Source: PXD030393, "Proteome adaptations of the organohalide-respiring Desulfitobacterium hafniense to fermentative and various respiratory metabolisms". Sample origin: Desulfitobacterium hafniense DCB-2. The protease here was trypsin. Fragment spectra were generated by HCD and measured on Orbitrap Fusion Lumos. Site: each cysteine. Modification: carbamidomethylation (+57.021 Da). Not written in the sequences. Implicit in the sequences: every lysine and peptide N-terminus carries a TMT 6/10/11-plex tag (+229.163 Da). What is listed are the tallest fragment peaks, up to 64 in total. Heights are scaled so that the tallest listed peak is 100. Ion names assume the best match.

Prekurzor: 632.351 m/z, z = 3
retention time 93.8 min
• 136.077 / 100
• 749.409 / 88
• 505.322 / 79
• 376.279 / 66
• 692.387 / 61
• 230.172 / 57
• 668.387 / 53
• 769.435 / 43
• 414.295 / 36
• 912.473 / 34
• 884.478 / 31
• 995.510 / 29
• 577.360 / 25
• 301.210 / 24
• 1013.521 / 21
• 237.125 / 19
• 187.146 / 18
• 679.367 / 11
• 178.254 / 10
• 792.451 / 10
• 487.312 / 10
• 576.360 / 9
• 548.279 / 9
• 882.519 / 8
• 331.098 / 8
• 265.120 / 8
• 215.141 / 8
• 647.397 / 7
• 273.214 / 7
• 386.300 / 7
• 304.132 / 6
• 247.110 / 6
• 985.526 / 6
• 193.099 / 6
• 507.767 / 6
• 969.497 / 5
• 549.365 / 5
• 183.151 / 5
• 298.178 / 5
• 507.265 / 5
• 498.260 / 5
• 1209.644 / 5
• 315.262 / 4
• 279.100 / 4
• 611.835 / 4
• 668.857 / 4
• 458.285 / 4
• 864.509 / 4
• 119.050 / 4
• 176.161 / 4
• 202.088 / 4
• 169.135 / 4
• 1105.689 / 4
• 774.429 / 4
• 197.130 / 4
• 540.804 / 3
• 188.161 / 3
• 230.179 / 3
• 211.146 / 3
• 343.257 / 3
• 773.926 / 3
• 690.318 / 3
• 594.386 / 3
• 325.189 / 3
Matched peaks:
376.279 → y1+
505.322 → y2+
668.387 → y3+
769.435 → y4+
882.519 → y5+
301.210 → b1+
414.295 → b2+
577.360 → b3+
692.387 → b4+
749.409 → b5+
912.473 → b6+
1013.521 → b7+
487.312 → y2-H2O+
864.509 → y5-H2O+
995.510 → b7-H2O+
1209.644 → b9-H2O+
273.214 → a1+
386.300 → a2+
549.365 → a3+
884.478 → a6+
985.526 → a7+
187.146 → internal TL-CO
197.130 → internal TL-H2O
215.141 → internal TL
237.125 → internal YT-CO
247.110 → internal YT-H2O
265.120 → internal YT
279.100 → internal YD
136.077 → imm. Y
230.172 → cleaved tag
Candidate: ALYDGYTLTYEK [99%]
Calculated mass: 1894.0130 Da
Taxon: Desulfitobacterium hafniense
Neutral mass: 1894.031 Da